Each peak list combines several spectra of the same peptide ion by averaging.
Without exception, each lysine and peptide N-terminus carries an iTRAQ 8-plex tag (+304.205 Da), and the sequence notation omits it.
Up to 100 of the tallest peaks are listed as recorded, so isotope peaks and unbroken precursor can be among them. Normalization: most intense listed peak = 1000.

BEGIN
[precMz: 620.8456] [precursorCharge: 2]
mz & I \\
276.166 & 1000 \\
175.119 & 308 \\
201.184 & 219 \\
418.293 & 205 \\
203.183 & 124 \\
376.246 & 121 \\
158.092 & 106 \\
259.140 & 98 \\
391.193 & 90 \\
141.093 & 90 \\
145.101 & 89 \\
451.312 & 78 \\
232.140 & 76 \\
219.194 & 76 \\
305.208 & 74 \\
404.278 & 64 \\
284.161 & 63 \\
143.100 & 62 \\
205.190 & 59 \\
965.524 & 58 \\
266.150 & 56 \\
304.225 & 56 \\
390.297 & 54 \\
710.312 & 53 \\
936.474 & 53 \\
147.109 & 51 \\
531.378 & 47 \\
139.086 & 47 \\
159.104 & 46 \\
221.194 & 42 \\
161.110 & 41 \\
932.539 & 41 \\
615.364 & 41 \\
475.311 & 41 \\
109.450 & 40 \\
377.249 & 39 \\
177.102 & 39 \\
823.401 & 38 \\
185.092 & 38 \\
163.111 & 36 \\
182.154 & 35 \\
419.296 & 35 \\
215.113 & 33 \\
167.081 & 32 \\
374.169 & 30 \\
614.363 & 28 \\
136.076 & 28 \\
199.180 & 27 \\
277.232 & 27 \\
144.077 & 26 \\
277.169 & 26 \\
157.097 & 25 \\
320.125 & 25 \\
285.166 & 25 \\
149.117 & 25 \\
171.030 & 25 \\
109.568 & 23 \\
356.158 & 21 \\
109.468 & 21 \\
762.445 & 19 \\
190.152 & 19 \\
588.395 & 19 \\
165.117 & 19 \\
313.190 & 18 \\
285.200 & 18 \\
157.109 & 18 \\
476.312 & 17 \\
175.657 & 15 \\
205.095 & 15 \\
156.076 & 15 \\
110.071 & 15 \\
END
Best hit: IIGFDN(deam)TR
Certainty: very strong, 99%
Other candidates: none in contention
PTMs: deamidation on N6
Calculated monoisotopic mass: 1239.6766 Da
Order not shown by the fragments: F4-D5
Identified fragments:
175.119  y1
276.166  y2
391.193  y3
710.312  y6
823.401  y7
418.293  b1
531.378  b2
588.395  b3
965.524  b6
157.109  y1-H2O
158.092  y1-NH3
259.140  y2-NH3
374.169  y3-NH3
390.297  a1
177.102  int GF-CO
205.095  int GF
320.125  int GFD
305.208  cleaved tag
277.169  y2 isotope
419.296  b1 isotope

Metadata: The sample was taken from Arabidopsis thaliana. Peptides were fragmented with HCD.